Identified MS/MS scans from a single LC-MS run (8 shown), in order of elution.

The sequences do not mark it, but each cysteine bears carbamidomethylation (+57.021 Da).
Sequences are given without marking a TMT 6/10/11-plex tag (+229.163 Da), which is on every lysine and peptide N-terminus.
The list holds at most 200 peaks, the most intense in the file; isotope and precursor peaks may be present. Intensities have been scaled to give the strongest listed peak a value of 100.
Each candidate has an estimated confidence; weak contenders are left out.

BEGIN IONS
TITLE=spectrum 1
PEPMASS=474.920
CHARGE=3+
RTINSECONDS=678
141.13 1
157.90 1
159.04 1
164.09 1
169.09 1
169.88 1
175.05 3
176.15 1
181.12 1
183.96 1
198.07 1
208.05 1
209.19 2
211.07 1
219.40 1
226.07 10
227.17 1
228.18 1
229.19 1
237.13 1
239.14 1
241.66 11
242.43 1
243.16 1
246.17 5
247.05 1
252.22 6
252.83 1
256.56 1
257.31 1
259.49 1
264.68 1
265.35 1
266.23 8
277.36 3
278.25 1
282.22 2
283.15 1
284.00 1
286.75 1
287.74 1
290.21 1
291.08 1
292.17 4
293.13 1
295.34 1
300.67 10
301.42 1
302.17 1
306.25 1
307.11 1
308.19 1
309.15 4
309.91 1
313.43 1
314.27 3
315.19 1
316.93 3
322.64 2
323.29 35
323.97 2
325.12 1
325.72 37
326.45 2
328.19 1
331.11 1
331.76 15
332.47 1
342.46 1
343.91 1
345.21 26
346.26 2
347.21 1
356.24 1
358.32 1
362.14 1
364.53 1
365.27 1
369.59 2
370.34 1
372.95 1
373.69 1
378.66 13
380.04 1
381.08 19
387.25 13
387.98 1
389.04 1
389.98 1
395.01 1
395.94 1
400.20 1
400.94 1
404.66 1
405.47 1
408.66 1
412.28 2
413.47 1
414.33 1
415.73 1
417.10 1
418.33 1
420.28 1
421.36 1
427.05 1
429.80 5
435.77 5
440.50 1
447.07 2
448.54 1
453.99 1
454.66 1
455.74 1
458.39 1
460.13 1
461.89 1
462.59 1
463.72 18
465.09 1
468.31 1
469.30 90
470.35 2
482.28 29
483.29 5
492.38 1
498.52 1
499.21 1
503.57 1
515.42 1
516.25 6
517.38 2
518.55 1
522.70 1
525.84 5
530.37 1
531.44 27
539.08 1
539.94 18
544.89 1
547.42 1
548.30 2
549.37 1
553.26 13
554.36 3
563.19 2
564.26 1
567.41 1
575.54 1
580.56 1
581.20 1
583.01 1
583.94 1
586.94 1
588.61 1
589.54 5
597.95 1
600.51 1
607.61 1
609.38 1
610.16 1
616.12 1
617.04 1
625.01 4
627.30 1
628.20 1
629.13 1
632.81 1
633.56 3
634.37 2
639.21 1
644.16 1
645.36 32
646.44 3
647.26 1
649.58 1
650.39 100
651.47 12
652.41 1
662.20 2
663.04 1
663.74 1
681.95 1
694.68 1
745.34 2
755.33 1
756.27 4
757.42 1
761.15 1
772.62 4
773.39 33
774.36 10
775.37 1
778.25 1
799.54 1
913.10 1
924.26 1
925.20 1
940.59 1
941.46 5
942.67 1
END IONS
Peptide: DWNQPAHVAR
ID confidence: very strong, 99%
Neutral mass: 1421.738 Da | Residues whose order the peaks leave open: D1-W2, H7-V8
Peaks accounted for: 650.39 (y6) | 469.30 (prec-H2O 3+) | 325.72 (y6 2+) | 323.29 (b3 2+) | 773.39 (b4) | 645.36 (b3) | 482.28 (y4) | 345.21 (y3 or b1) | 539.94 (y9 2+ or b7 2+) | 553.26 (y5) | 387.25 (b4 2+) | 651.47 (y6 13C) | 241.66 (y4 2+) | 774.36 (b4 13C) | 266.23 (b2 2+) | 589.54 (b8 2+) | 483.29 (y4 13C) | 246.17 (y2) | 435.77 (b5 2+) | 941.46 (b6) | 625.01 (b9 2+) | 756.27 (b4-NH3) | 554.36 (y5 13C) | 646.44 (b3 13C) | 175.05 (y1) | 277.36 (y5 2+) | 757.42 (b4-NH3 13C)

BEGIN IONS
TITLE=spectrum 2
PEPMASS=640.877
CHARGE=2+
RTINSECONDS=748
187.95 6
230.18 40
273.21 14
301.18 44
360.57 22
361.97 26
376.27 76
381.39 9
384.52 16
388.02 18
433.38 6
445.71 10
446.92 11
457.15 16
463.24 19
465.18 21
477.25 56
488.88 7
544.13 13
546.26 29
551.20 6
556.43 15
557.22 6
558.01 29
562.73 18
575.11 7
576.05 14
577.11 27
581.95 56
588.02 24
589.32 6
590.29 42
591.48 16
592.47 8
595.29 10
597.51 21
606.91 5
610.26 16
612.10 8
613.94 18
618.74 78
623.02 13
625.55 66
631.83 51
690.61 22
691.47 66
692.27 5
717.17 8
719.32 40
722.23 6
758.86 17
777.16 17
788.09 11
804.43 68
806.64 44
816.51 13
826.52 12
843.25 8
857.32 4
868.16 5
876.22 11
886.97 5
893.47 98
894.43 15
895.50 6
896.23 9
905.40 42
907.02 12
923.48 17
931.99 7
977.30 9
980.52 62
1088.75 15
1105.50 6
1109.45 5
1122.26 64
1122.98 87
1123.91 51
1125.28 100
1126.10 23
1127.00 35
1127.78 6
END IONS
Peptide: ASSSEITK
ID confidence: very strong, 99%
Neutral mass: 1279.739 Da | Residues whose order the peaks leave open: none
Peaks accounted for: 893.47 (y6) | 376.27 (y1) | 804.43 (b6) | 691.47 (b5) | 980.52 (y7) | 477.25 (y2) | 631.83 (prec-H2O 2+) | 806.64 (y5) | 301.18 (b1) | 905.40 (b7) | 590.29 (y3) | 719.32 (y4) | 591.48 (y3 13C) | 457.15 (b3-H2O) | 894.43 (y6 13C) | 273.21 (a1) | 692.27 (b5 13C)

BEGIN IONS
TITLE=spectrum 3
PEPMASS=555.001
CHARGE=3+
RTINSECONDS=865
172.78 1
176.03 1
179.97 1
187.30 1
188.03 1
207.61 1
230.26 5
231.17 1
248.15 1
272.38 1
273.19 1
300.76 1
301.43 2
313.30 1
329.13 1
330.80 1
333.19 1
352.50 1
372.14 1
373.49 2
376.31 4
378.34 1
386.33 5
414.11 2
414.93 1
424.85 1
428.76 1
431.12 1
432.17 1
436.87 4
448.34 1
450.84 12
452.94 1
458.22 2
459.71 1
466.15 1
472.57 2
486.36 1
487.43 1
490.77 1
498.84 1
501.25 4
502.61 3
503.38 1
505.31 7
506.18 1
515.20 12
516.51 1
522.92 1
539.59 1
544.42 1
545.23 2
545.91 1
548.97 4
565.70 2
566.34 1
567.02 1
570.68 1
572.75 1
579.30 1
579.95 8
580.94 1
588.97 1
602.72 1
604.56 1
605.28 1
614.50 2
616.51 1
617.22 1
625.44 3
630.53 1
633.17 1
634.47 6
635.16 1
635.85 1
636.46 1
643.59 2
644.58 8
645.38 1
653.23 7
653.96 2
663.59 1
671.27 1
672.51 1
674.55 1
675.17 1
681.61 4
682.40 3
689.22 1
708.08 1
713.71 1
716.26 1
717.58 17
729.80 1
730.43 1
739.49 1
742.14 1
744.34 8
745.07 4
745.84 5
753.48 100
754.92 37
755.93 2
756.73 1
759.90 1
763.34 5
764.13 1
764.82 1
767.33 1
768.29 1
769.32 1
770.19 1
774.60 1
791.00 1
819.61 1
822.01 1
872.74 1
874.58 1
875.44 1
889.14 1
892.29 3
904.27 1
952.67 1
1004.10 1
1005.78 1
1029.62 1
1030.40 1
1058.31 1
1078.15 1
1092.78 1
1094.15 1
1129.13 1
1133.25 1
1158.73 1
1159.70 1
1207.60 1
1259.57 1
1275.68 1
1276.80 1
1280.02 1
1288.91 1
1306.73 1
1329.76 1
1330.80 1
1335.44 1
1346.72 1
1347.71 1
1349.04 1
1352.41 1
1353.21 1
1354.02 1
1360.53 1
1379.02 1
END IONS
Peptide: ALKEEEEK
ID confidence: very strong, 99%
Neutral mass: 1661.981 Da | Residues whose order the peaks leave open: A1-L2
Peaks accounted for: 753.48 (b3-H2O) | 450.84 (b4 2+) | 515.20 (b5 2+) | 644.58 (b7 2+) | 579.95 (b6 2+) | 505.31 (y2) | 634.47 (y3) | 763.34 (y4) | 548.97 (prec-H2O 3+) | 376.31 (y1) | 892.29 (y5) | 625.44 (y6 2+) | 506.18 (y2 13C)

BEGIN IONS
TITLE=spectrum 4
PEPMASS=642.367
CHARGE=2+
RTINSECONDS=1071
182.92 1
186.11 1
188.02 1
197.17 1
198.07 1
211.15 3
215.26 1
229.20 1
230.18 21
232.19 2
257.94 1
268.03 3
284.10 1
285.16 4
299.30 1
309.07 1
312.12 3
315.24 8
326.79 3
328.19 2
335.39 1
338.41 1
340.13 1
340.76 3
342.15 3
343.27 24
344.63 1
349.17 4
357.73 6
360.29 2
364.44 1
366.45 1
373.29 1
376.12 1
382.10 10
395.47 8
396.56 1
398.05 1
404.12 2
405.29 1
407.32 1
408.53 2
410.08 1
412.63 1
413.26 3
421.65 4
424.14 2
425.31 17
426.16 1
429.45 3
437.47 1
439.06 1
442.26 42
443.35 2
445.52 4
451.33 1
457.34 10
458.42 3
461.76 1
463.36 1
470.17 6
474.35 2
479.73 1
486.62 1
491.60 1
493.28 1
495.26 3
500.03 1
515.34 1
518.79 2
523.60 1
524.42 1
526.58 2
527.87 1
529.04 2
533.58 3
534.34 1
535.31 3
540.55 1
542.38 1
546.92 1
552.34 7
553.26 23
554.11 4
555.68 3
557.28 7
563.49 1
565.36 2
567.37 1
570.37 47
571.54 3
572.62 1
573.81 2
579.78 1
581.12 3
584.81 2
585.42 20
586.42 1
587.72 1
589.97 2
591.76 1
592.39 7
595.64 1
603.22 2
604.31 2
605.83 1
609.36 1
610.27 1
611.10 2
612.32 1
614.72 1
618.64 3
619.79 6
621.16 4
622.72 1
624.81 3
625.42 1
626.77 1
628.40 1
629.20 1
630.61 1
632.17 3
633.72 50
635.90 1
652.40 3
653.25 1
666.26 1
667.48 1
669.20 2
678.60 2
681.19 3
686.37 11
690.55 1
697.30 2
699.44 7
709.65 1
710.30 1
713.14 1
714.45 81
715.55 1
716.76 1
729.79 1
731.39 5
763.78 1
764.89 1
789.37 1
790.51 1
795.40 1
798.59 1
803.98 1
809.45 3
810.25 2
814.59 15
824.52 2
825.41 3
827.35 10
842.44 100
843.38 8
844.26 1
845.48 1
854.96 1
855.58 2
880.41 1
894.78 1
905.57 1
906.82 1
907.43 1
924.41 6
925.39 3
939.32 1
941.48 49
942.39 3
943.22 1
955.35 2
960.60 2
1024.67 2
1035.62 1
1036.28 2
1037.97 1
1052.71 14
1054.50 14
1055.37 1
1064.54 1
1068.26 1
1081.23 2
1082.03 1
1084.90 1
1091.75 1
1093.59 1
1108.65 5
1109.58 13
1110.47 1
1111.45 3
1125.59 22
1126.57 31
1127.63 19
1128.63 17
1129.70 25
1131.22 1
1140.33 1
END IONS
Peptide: LNQEQPLGR
ID confidence: very strong, 99%
Neutral mass: 1282.719 Da | Residues whose order the peaks leave open: P6-L7
Peaks accounted for: 842.44 (b5) | 714.45 (b4) | 633.72 (prec-H2O 2+) | 941.48 (y8) | 570.37 (y5) | 442.26 (y4) | 343.27 (b1) | 553.26 (y5-NH3) | 585.42 (b3) | 425.31 (y4-NH3) | 1052.71 (b7) | 1109.58 (b8) | 686.37 (a4) | 827.35 (y7) | 457.34 (b2) | 843.38 (b5 13C) | 315.24 (a1) | 552.34 (y5-H2O) | 557.28 (a3) | 699.44 (y6) | 554.11 (y5-NH3 13C) | 825.41 (b5-NH3) | 942.39 (y8 13C) | 571.54 (y5 13C) | 458.42 (b2 13C) | 809.45 (y7-H2O) | 824.52 (b5-H2O) | 697.30 (b4-NH3) | 443.35 (y4 13C) | 328.19 (y3-NH3) | 715.55 (b4 13C) | 586.42 (b3 13C) | 426.16 (y4-NH3 13C) | 1110.47 (b8 13C)

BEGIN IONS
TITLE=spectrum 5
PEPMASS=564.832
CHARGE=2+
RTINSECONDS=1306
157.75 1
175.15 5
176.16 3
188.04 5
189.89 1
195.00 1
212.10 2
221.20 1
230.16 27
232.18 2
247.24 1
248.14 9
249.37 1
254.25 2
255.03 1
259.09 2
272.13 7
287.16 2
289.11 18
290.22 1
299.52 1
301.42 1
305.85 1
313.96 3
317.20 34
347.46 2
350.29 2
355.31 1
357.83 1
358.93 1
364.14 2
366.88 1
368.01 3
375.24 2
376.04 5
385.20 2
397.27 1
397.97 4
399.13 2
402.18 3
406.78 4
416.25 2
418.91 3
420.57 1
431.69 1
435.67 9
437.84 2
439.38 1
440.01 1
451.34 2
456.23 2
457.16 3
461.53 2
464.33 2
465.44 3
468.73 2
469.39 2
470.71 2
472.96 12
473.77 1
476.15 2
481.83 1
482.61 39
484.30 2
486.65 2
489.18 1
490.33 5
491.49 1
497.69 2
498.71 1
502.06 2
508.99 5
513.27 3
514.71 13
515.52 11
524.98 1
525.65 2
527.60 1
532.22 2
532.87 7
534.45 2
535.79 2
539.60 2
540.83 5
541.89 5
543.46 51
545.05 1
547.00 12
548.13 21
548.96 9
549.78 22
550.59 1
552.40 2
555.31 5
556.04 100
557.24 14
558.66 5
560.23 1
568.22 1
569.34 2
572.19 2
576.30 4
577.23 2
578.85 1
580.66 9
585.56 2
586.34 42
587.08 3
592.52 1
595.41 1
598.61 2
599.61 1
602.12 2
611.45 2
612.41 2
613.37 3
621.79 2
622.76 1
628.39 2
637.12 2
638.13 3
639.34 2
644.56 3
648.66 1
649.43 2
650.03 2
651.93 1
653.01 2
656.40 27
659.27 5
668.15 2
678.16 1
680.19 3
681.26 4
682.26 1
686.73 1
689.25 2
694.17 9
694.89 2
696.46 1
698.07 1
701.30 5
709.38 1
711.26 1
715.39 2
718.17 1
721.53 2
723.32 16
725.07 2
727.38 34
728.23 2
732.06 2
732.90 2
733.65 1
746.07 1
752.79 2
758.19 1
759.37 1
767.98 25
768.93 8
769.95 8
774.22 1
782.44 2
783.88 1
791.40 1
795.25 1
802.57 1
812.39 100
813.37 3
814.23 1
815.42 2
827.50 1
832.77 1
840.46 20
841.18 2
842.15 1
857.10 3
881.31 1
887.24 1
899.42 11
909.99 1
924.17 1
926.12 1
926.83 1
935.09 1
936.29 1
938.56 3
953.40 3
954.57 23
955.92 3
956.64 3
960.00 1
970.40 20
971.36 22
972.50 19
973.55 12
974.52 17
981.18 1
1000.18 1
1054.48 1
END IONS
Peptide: SPEIALNR
ID confidence: very strong, 98%
Neutral mass: 1127.649 Da | Residues whose order the peaks leave open: P2-E3
Peaks accounted for: 556.04 (prec-H2O 2+) | 812.39 (y7) | 543.46 (b3) | 586.34 (y5) | 727.38 (b5) | 317.20 (b1) | 656.40 (b4) | 954.57 (b7) | 840.46 (b6) | 289.11 (y2) | 272.13 (y2-NH3) | 175.15 (y1) | 813.37 (y7 13C) | 402.18 (y3) | 385.20 (y3-NH3) | 569.34 (y5-NH3) | 728.23 (b5 13C) | 628.39 (a4)

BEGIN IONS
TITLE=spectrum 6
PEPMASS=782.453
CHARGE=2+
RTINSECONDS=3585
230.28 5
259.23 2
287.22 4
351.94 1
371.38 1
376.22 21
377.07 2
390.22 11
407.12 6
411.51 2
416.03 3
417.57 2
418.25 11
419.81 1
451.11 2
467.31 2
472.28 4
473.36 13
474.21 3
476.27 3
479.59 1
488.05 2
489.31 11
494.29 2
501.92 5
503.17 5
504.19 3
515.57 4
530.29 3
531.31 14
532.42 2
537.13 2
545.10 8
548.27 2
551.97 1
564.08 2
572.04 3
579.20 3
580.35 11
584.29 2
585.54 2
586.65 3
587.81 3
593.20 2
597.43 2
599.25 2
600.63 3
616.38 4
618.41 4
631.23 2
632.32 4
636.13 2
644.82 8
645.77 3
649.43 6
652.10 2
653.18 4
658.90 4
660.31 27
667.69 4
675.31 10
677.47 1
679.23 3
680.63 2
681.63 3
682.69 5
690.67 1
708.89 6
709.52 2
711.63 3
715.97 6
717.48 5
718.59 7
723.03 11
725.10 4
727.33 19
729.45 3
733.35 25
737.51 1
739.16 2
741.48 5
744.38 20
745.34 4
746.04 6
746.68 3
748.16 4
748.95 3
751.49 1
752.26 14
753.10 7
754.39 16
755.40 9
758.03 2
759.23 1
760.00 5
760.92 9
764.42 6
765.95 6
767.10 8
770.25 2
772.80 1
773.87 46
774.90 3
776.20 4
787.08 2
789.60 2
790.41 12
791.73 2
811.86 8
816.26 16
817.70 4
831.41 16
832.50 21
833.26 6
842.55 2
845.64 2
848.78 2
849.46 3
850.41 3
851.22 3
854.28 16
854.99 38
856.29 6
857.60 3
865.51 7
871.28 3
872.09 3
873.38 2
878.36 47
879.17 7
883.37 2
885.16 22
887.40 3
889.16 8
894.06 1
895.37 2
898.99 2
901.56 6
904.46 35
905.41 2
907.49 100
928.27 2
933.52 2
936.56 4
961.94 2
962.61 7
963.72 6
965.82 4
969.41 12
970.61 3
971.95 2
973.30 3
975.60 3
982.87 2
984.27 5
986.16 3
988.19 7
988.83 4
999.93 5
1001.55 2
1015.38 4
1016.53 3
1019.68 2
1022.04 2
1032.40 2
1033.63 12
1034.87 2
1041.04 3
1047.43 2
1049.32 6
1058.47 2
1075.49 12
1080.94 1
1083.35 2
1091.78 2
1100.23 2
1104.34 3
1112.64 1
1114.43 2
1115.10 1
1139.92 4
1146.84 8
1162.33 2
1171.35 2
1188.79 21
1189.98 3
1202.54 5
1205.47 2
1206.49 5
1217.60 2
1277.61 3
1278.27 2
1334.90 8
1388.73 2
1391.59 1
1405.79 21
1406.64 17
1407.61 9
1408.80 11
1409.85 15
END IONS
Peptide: GMIENGPFLK
ID confidence: very strong, 99%
Neutral mass: 1562.891 Da | Residues whose order the peaks leave open: P7-F8
Peaks accounted for: 773.87 (prec-H2O 2+) | 904.46 (y6) | 660.31 (b4) | 733.35 (y4) | 376.22 (y1) | 831.41 (b6) | 531.31 (b3) | 1033.63 (y7) | 1075.49 (b8) | 790.41 (y5) | 418.25 (b2) | 390.22 (a2) | 489.31 (y2) | 472.28 (y2-NH3) | 287.22 (b1) | 632.32 (a4) | 618.41 (y3-H2O) | 1277.61 (y9) | 905.41 (y6 13C) | 259.23 (a1) | 532.42 (b3 13C) | 377.07 (y1 13C)

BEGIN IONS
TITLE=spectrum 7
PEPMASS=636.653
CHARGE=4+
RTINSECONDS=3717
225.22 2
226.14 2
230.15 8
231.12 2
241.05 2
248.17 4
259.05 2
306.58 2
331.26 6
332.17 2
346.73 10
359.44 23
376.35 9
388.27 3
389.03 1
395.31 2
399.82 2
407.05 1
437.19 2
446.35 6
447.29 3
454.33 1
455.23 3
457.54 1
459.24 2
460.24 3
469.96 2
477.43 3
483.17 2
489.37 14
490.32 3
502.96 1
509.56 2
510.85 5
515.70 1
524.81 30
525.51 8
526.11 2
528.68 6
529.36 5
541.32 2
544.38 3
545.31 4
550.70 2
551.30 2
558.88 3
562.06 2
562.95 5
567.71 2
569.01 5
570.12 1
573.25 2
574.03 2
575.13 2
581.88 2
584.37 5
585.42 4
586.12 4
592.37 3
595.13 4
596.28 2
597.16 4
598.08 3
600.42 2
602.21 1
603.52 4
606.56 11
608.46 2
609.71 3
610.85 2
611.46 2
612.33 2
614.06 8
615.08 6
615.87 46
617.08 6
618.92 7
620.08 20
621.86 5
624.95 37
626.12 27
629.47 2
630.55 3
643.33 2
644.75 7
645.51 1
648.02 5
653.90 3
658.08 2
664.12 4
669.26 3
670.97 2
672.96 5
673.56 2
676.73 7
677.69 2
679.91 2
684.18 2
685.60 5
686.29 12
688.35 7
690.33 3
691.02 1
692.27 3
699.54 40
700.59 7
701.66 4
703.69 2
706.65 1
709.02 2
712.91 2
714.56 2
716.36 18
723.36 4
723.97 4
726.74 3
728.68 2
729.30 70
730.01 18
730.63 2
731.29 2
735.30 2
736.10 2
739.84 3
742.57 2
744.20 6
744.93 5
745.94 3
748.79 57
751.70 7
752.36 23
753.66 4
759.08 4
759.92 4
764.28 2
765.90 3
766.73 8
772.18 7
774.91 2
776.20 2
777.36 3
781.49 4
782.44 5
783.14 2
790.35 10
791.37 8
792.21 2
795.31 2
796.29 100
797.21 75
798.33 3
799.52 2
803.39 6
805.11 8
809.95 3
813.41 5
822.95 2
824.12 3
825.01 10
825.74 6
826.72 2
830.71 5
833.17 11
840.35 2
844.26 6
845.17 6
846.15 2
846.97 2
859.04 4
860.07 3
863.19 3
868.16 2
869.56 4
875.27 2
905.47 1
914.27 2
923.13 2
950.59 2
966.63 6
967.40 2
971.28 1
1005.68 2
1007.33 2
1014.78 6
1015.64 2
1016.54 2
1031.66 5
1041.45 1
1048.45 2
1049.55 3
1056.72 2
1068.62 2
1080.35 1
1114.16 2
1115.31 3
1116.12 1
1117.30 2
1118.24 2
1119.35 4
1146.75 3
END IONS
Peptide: EPRPPLEPQTIKPILK
ID confidence: very strong, 98%
Neutral mass: 2542.583 Da | Residues whose order the peaks leave open: P2-E7, P8-K12, P13-I14
Peaks accounted for: 729.30 (y15 3+) | 748.79 (y9 2+) | 615.87 (b12 3+) | 699.54 (y4) | 524.81 (b7 2+) | 359.44 (b1 or y1-NH3) | 489.37 (y2) | 376.35 (y1) | 700.59 (y4 13C) | 490.32 (y2 13C)

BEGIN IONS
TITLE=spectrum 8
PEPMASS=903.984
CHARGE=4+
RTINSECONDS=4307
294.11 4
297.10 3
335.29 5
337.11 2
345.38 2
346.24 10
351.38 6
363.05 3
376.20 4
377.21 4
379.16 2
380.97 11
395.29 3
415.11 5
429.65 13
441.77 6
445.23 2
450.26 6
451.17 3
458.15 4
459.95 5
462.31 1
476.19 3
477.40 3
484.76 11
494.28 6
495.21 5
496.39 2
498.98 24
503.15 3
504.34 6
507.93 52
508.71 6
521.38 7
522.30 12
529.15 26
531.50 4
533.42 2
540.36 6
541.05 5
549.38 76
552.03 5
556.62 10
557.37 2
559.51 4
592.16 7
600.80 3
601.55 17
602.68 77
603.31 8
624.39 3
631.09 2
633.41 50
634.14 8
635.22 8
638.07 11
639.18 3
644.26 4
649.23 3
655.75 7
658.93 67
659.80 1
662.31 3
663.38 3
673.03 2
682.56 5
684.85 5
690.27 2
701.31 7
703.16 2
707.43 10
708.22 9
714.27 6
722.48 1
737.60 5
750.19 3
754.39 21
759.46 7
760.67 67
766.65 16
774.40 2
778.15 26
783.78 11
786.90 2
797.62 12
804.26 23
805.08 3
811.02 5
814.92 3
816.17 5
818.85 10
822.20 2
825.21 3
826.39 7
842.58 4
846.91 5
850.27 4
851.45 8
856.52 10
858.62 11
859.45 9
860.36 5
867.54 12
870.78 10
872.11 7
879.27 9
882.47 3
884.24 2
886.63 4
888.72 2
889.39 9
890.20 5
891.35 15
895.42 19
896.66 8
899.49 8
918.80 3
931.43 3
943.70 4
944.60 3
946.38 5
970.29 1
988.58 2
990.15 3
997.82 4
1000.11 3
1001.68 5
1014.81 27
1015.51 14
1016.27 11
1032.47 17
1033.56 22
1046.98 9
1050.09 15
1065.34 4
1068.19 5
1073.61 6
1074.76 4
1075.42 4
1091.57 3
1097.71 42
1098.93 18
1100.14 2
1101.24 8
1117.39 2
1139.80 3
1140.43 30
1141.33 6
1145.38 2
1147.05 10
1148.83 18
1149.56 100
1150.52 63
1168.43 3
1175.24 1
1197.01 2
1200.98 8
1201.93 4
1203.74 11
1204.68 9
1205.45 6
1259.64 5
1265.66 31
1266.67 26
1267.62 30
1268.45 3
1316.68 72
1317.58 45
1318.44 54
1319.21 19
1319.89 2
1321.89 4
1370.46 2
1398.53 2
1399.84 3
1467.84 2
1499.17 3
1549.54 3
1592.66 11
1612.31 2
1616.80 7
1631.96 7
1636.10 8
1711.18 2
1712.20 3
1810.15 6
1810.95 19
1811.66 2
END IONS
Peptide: VSSQQVSEELPPVTVPAPATTPAPTPAPASMAVR
ID confidence: strong, 90%
Neutral mass: 3611.907 Da | Residues whose order the peaks leave open: V1-Q5, S7-E9, P11-A17, P18-A19, P22-A23, P24-T25, P26-P28, A29-S30, M31-R34
Peaks accounted for: 1149.56 (y24 2+) | 549.38 (y11 2+) | 1316.68 (b10) | 658.93 (b10 2+) | 633.41 (y13 2+) | 1317.58 (b10 13C) | 1097.71 (y11) | 1265.66 (y13) | 1266.67 (y13 13C) | 858.62 (b6) | 1203.74 (b9) | 818.85 (y17 2+) | 1204.68 (b9 13C) | 634.14 (y6) | 899.49 (y9) | 759.46 (b5) | 476.19 (y4) | 1467.84 (y15)

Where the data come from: Organisms in this study: Homo sapiens and Mus musculus. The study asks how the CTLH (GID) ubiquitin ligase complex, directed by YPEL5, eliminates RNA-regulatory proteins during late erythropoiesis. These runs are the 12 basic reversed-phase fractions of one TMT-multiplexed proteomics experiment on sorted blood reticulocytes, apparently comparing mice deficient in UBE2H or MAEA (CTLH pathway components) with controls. Sample conditions: material: sorted blood reticulocytes; method: TMT multiplexed, SPS-MS3 with FAIMS; fraction: BPRP fraction 01. Protease used: trypsin. Fragmentation by CID. Fragment tolerance: 0.5 m/z.